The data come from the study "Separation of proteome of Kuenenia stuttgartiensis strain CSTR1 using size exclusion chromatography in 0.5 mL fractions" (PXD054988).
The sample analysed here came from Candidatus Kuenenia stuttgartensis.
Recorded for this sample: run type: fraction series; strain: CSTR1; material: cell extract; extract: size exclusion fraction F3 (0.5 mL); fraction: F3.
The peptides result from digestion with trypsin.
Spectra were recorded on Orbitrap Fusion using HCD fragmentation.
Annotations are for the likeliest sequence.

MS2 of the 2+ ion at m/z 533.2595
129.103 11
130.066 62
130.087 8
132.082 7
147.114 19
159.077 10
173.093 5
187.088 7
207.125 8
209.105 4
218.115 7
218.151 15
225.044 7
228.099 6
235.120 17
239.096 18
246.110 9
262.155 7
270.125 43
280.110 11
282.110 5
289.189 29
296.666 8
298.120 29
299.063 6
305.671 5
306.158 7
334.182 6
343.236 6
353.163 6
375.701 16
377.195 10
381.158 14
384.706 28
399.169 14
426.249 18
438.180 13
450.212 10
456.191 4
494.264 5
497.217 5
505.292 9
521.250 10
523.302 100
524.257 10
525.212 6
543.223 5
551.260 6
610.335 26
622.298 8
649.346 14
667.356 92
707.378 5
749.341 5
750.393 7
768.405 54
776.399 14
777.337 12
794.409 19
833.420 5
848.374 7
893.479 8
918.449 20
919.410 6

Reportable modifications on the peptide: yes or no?
Yes: cyclisation to pyroglutamate on the N-terminus.

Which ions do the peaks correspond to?
129.10 -> y1-H2O, 130.09 -> y1-NH3, 147.11 -> y1, 159.08 -> int TG, 207.13 -> int PH-CO, 209.11 -> int HA, 218.15 -> y2, 228.10 -> int TGS-H2O, 235.12 -> int PH, 246.11 -> int TGS, 262.16 -> y5++, 270.13 -> a2, 280.11 -> b2-H2O, 289.19 -> y3, 296.67 -> y6-H2O++, 298.12 -> b2, 305.67 -> y6++, 306.16 -> int PHA, 334.18 -> y7++, 375.70 -> y8-H2O++, 377.20 -> int PHAA, 381.16 -> b3-H2O, 384.71 -> y8++, 399.17 -> b3, 426.25 -> y4, 438.18 -> b4-H2O, 456.19 -> b4, 523.30 -> y5, 524.26 -> parent-H2O++, 525.21 -> b5-H2O, 543.22 -> b5, 610.34 -> y6, 649.35 -> y7-H2O, 667.36 -> y7, 749.34 -> a7, 750.39 -> y8-H2O, 768.41 -> y8, 777.34 -> b7, 848.37 -> b8, 919.41 -> b9

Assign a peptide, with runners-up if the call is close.
#1 [-17.0265]-QWTGSPHAAK - very high

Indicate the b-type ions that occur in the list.
b2, b3, b4, b5, b7, b8 and b9.